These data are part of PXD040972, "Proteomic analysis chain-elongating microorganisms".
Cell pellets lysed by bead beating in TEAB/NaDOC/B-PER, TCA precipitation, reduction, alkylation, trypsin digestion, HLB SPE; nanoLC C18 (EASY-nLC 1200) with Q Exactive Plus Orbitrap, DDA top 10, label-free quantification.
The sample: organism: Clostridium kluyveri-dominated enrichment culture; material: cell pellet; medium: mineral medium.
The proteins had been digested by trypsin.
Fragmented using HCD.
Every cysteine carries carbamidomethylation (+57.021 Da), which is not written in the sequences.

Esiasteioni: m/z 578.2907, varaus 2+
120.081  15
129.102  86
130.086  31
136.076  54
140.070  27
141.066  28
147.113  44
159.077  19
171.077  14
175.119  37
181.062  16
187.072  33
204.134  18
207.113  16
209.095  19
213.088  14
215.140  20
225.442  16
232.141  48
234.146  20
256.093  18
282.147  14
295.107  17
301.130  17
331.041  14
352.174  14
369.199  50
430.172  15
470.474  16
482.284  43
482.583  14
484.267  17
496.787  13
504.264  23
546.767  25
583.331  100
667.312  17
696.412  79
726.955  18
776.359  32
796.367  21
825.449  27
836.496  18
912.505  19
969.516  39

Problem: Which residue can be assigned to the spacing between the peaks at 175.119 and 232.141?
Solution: The separation is 57.022, consistent with glycine (G) at residue mass 57.021.

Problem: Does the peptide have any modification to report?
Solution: No, none to report.

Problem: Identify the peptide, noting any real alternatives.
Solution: {"ADGSELTLHGR": "99%"}

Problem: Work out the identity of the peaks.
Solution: 583.331 y5, 696.412 y6, 369.199 y3, 232.141 y2, 482.284 y4, 969.516 y9, 175.119 y1, 187.072 b2, 215.140 int(LT), 159.077 a2, 352.174 y3-NH3

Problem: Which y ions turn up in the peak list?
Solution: y1, y2, y3, y4, y5, y6 and y9.

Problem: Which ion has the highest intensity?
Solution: The ion observed at m/z 583.331 is y5. It represents the last 5 residues (TLHGR), charge 1+.

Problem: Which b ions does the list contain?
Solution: b2.

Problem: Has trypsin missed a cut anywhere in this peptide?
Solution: No missed sites.